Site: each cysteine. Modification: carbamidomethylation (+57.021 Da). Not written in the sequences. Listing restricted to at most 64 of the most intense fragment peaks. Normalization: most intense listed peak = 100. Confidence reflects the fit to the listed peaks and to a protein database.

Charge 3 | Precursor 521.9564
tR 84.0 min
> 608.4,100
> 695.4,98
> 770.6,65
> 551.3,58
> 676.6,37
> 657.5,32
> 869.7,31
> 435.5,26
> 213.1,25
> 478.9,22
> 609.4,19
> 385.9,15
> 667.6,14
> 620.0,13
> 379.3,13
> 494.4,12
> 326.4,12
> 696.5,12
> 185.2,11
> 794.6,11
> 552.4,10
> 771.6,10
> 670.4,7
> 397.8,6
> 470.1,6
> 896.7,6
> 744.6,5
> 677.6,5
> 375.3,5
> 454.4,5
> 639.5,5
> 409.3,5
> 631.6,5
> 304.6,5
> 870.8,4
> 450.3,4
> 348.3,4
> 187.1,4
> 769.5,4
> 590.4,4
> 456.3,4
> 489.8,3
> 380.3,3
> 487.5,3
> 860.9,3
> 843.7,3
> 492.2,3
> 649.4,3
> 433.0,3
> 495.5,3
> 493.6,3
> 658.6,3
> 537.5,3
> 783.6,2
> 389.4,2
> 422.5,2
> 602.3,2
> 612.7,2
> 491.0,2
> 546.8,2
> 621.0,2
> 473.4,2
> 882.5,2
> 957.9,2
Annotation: 379.3 y(3), 494.4 y(4), 551.3 y(5), 608.4 y(6), 348.3 y(7)++, 794.6 y(8), 397.8 y(8)++, 454.4 y(9)++, 620.0 y(12)++, 676.6 y(13)++, 213.1 b(2), 326.4 b(3), 657.5 b(6), 770.6 b(7), 385.9 b(7)++, 869.7 b(8), 435.5 b(8)++, 478.9 b(9)++, 590.4 y(6)-H2O, 667.6 y(13)-H2O++, 639.5 b(6)-H2O, 185.2 a(2), 695.4 y(7) or b(14)++, 380.3 y(3) M+1, 495.5 y(4) M+1, 552.4 y(5) M+1, 609.4 y(6) M+1, 658.6 b(6) M+1, 771.6 b(7) M+1, 870.8 b(8) M+1
Candidate peptides:
  VILPSFLVSGGDGFR (very high, 99%)
Formula: C73H114N18O20; Calculated monoisotopic mass: 1562.8457 Da; Explained intensity: 84%; Cleavages seen: 9 of 14; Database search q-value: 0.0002; Source protein: 5'-nucleotidase ecto (NT5E, A0AC11AXC4)

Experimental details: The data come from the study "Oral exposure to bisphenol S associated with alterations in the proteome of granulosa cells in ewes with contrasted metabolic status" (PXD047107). The sample under study is from Ovis aries. The study examines how chronic oral bisphenol S exposure (0 or 50 µg/kg/day) affects the granulosa cell proteome of ewes on restricted or well-fed diets, in a 2x2 design with 4 pooled biological replicates per group. Sample conditions: strain: Ile-de-France; material: granulosa cells from preovulatory follicles; fraction: gel band 1. The protease used was trypsin. Spectra from LTQ Orbitrap Velos. Fragments were measured at unit resolution, so match them within 0.5 m/z.